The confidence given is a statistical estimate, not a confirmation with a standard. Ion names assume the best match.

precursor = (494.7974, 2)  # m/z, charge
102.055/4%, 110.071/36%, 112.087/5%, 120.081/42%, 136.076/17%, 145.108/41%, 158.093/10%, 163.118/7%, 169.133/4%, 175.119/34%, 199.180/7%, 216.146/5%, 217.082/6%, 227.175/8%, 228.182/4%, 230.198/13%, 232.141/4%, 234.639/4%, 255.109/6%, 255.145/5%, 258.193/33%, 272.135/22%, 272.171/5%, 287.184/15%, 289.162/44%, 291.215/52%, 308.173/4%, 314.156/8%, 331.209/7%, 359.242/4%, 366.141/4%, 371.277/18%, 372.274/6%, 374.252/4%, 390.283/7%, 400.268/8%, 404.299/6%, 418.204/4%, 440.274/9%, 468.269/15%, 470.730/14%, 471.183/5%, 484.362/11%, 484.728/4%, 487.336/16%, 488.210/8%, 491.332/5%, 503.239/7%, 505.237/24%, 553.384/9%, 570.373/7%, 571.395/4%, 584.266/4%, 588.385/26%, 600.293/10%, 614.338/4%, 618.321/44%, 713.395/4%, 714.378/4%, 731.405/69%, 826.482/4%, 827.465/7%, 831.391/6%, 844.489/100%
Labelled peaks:
175.119,y1
289.162,y2
418.204,y3
505.237,y4
618.321,y5
731.405,y6
258.193,b1
371.277,b2
484.362,b3
571.395,b4
158.093,y1-NH3
272.135,y2-NH3
488.210,y4-NH3
713.395,y6-H2O
714.378,y6-NH3
553.384,b4-H2O
230.198,a1
102.055,immonium E
112.087,immonium R-NH3
145.108,whole tag
Matches: {"[iTRAQ4plex]-LILSENR": 0.99}
Elemental formula: C40[13C]3H77N12[15N]O13 | Calculated monoisotopic mass: 987.5835 Da | Precursor mass error: -3.3 ppm | Source protein: Leucine rich repeat containing 37A (Lrrc37a, B1AWG4) | Protein's organism: Mus musculus | Stretches of unproven order: none

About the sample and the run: Derived from Mus musculus. Sample conditions: material: sperm; itraq mix: Cmtm4 knockout and wild type. The proteins underwent trypsin digestion. Measured on Q Exactive.